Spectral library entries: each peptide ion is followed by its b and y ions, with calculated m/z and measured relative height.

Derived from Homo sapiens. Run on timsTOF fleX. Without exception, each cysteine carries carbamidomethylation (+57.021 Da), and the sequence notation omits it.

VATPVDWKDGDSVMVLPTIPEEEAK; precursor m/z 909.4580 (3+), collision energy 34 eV
1225.6675,4 [y11];
1126.5990,3 [y10];
1072.5326,5 [y19^2];
1061.5481,4 [b20^2];
1013.5150,100 [y9];
1013.0217,6 [b19^2];
1012.5098,2 [b9];
979.4930,3 [y18^2];
956.4797,3 [b18^2];
916.4622,5 [y8];
905.9558,4 [b17^2];
897.4829,3 [b8];
857.4294,36 [b16^2];
751.3532,4 [b14^2]

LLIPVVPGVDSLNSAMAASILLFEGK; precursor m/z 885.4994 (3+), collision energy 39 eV
1179.6442,23 [y11];
1158.1194,100 [y23^2];
1060.0588,15 [y21^2];
1048.6038,92 [y10];
1010.5246,74 [y20^2];
1003.6187,12 [b10];
977.5666,62 [y9];
933.4875,27 [y18^2];
906.5295,41 [y8];
819.4975,95 [y7]

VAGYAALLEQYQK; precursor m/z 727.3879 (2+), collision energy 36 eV
1283.6631,14 [y11];
1063.5782,33 [y9];
1016.5411,16 [b10];
992.5411,100 [y8];
921.5040,43 [y7];
888.4825,5 [b9]

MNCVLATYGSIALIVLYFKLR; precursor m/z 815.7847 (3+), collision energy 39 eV
1235.7875,11 [y10];
1157.6532,82 [y20^2];
1100.6317,67 [y19^2];
1079.5756,30 [b19^2];
1051.6663,26 [y8];
1020.6165,72 [y18^2];
971.0822,100 [y17^2];
938.5822,66 [y7];
914.5402,44 [y16^2];
879.0217,18 [y15^2];
689.3109,28 [b6]

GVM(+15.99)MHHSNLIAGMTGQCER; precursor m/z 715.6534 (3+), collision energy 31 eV
1136.5339,29 [b10];
1122.5031,71 [y10];
1023.4499,80 [b9];
1009.4190,80 [y9];
994.9315,32 [y17^2];
938.3818,51 [y8];
910.3658,45 [b8];
881.3604,14 [y7];
718.8347,22 [y13^2];
709.2909,100 [b6];
572.2319,62 [b5];
512.2286,47 [b9^2]

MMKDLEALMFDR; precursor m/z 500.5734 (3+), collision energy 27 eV
1109.5295,62 [y9];
994.5026,28 [y8];
932.4580,51 [b8];
819.3739,30 [b7];
663.3005,100 [b11^2]

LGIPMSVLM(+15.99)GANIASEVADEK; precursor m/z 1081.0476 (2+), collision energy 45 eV
1075.5266,23 [y10];
1015.5315,58 [b10];
961.4836,52 [y9];
958.5100,100 [b9];
848.3996,23 [y8];
811.4746,19 [b8];
777.3625,63 [y7]

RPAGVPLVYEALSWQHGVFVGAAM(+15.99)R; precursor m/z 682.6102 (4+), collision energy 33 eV
1060.5356,52 [y10];
1054.5575,78 [b19^2];
981.0233,80 [b18^2];
969.4700,35 [y17^2];
953.5567,82 [b9];
931.4890,48 [b17^2];
923.4767,17 [y9];
887.9383,82 [y16^2];
767.3869,71 [y7];
731.3564,100 [y13^2]

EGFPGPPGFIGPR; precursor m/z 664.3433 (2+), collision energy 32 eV
999.4935,51 [b10];
994.5469,74 [y10];
897.4941,100 [y9];
840.4727,81 [y8];
585.2667,32 [b6]

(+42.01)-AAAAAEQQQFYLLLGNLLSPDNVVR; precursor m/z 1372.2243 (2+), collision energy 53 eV
1183.6429,49 [y11];
1058.4901,42 [b10];
1012.5786,98 [y9];
911.4218,93 [b9];
899.4945,100 [y8];
786.4105,78 [y7]